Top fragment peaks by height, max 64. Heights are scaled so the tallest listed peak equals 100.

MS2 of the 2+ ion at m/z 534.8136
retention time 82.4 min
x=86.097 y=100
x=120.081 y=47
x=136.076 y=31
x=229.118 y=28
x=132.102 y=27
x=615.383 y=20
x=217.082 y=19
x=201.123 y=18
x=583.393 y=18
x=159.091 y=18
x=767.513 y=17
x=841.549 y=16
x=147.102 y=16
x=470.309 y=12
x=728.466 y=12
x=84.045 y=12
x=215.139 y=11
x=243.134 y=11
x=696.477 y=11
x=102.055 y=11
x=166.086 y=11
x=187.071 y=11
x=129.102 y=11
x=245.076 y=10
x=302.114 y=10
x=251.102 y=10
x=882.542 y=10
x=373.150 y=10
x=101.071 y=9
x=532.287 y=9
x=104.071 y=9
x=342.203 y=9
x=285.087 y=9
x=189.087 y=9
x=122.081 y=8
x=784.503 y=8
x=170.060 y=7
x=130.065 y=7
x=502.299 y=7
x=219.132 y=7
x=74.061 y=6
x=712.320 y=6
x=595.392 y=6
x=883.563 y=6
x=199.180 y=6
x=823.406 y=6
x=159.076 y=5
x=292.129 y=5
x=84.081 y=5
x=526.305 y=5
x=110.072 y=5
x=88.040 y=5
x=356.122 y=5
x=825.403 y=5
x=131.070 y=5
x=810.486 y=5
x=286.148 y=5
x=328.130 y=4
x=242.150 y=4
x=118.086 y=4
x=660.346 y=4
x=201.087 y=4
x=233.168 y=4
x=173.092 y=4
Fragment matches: 86.10 (imm L/I), 88.04 (imm D), 118.09 (y1), 159.09 (imm W), 215.14 (y2), 302.11 (b2), 373.15 (b3), 470.31 (y4), 526.31 (p-NH3^2), 583.39 (y5), 696.48 (y6), 767.51 (y7), 882.54 (y8)
Proposed peptide: WDALIVRPV
How sure: 0.99
Calculated mass: 1067.6128 Da | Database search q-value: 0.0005 | Organism: Homo sapiens

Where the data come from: Source species: Homo sapiens. The study asks how the aminopeptidase ERAP2 shapes the peptide repertoire presented by HLA-B*40:02, an MHC class I allele linked to ankylosing spondylitis. HLA-B*40:02-bound peptides from wild-type and CRISPR ERAP2-knockout C1R-B*40:02 transfectant cells were compared by label-free quantitative LC-MS/MS, with three independent preparations per cell line. Sample details: strain: HMy2.C1R transfected with HLA-B*40:02; material: B lymphoblastoid cells; extract: HLA class I-bound peptides (W6/32 immunoaffinity, acid elution). Enzyme field: none; sample not digested. The mass spectrometer used was Q Exactive, with HCD as the fragmentation method.